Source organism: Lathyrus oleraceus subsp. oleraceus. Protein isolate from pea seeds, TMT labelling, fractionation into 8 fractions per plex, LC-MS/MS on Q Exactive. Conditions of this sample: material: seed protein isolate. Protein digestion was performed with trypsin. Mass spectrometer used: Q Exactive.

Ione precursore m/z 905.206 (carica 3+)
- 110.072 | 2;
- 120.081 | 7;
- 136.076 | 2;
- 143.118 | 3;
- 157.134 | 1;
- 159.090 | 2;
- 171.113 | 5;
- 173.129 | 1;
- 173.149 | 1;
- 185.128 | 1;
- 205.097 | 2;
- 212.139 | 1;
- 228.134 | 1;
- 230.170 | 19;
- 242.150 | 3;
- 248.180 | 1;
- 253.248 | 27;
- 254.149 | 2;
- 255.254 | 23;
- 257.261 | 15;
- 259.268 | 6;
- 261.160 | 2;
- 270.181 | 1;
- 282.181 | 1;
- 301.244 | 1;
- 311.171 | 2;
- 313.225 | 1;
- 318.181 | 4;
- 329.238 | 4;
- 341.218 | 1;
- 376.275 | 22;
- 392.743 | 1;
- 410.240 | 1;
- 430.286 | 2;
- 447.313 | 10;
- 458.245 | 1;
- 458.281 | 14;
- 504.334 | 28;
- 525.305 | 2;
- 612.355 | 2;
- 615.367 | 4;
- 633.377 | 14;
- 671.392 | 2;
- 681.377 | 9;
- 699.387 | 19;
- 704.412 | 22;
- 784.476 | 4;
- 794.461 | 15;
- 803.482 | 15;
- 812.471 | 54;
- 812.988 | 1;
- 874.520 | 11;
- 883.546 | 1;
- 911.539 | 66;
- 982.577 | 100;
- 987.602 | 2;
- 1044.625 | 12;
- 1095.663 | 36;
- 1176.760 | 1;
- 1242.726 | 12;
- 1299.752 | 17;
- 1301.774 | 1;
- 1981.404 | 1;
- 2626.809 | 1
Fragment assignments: 376.275 [y1]; 447.313 [y2]; 504.334 [y3]; 633.377 [y4]; 704.412 [y5]; 803.482 [y6]; 874.520 [y7]; 987.602 [y8]; 1044.625 [y9]; 329.238 [b1]; 458.281 [b2]; 612.355 [b4]; 699.387 [b5]; 812.471 [b6]; 911.539 [b7]; 982.577 [b8]; 1095.663 [b9]; 1242.726 [b10]; 1299.752 [b11]; 615.367 [y4-18]; 681.377 [b5-18]; 794.461 [b6-18]; 301.244 [a1]; 430.286 [a2]; 671.392 [a5]; 784.476 [a6]; 883.546 [a7]; 143.118 [VA-28 internal]; 157.134 [AI-28 internal]; 171.113 [VA internal]; 185.128 [AI internal]; 205.097 [FG internal]; 228.134 [GLG internal]; 242.150 [GLA internal]; 261.160 [IF internal]; 270.181 [VGL internal]; 318.181 [IFG internal]; 341.218 [VGLA internal]; 525.305 [PGSIVA internal]; 120.081 [imm(F)]; 230.170 [cleaved tag]
Rank 1: [+229.1629]-VEPGSIVAIFGLGTVGLAVAEGAK[+229.1629]
Estimated confidence: 0.99
Modified residues: a TMT 6/10/11-plex tag on the N-terminus and a TMT 6/10/11-plex tag on K24
Molecular formula: C119[13C]8H211N27[15N]2O35
Calculated monoisotopic mass: 2712.5831 Da
Intensity explained: 85%
Cleavages seen: 19 of 23
Precursor neutral mass: 2712.596 Da